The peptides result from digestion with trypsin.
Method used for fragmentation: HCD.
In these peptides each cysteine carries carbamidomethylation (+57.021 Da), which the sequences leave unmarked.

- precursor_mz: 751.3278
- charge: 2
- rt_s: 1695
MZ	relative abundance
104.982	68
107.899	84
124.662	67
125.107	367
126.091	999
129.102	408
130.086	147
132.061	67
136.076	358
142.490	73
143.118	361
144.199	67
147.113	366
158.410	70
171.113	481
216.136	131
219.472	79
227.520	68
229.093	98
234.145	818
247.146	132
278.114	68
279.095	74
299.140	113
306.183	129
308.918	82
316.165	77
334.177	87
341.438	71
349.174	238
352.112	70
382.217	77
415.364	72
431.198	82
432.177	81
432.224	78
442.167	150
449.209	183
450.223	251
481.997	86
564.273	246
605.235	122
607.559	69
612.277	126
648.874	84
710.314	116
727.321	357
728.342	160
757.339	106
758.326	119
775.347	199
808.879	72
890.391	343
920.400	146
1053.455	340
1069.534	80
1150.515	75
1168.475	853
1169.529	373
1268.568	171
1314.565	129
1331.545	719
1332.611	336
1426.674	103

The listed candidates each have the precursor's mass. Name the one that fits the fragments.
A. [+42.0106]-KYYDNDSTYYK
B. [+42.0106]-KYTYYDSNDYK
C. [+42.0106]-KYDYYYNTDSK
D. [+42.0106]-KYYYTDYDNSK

Final answer: C, [+42.0106]-KYDYYYNTDSK. Matches among the b and y ions: 7 for A, 5 for B, 14 for C and 6 for D.

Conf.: secure
Peaks accounted for: 129.102 is y1-H2O, 130.086 is y1-NH3, 136.076 is immonium Y, 143.118 is a1, 147.113 is y1, 171.113 is b1, 216.136 is y2-H2O, 234.145 is y2, 278.114 is internal-YN, 306.183 is a2, 316.165 is b2-H2O, 334.177 is b2, 349.174 is y3, 431.198 is b3-H2O, 432.177 is b3-NH3, 449.209 is b3, 450.223 is y4, 564.273 is y5, 612.277 is b4, 727.321 is y6, 890.391 is y7, 920.400 is b6-H2O, 1053.455 is y8, 1168.475 is y9, 1331.545 is y10